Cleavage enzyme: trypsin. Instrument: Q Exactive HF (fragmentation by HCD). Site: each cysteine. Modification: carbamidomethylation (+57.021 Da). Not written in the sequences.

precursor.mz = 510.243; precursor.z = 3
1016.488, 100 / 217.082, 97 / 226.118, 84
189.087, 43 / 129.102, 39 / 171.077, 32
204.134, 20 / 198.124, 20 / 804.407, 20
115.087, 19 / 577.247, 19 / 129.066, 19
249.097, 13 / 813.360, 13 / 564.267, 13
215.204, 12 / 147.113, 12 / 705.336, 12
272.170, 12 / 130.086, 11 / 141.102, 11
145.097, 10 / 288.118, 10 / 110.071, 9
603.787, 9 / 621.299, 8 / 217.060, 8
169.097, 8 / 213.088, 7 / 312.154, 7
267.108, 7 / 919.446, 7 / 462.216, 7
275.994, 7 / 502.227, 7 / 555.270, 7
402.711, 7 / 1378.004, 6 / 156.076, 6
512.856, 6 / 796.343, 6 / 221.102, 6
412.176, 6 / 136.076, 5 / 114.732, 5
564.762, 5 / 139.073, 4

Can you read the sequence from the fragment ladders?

From precursor m/z 510.243 and charge 3+, the neutral mass comes to 1527.707 Da.

Starting from water plus a proton (19.018), the y series reads from the C-terminus:
y1 147.113: +128.095 = K
y2 204.134: +57.021 = G
y4 462.216: +258.082 = a mass that would fit E + E
y5 577.247: +115.031 = D
y6 705.336: +128.089 = K
y7 804.407: +99.071 = V
y8 919.446: +115.039 = D
y9 1016.488: +97.042 = P
Spacing between the final y ion and MH+: 512.23 = an unresolved gap

b series | from N-terminus | start H+ (1.007):
b2 217.082: +216.075 = a gap (could be D + T, or E + S, in either order)
b3 288.118: +71.036 = A

b 288.118 plus y 1016.488 differs from the neutral mass plus two protons by 225.12 = a gap (could be P + Q, in either order)

These steps get as far as (216.075 Da)A(225.12 Da)PDVKD(258.082 Da)GK, leaving the gaps open.

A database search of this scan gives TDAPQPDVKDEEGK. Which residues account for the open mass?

- TD: calculated 216.075, observed 216.075
- PQ: calculated 225.111, observed 225.12
- EE: calculated 258.085, observed 258.082
Its calculated mass is 1527.705 Da, and the precursor gives 1527.707.

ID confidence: 99%
Ions assigned: 147.113 [y(1)], 204.134 [y(2)], 462.216 [y(4)], 577.247 [y(5)], 705.336 [y(6)], 804.407 [y(7)], 402.711 [y(7)²⁺], 919.446 [y(8)], 1016.488 [y(9)], 621.299 [y(11)²⁺], 217.082 [b(2)], 288.118 [b(3)], 129.102 [y(1)-H2O], 130.086 [y(1)-NH3], 564.267 [y(10)-NH3²⁺], 189.087 [a(2)], 141.102 [internal AP-CO], 169.097 [internal AP], 198.124 [internal PQ-CO], 213.088 [internal PD], 226.118 [internal PQ], 312.154 [internal PDV]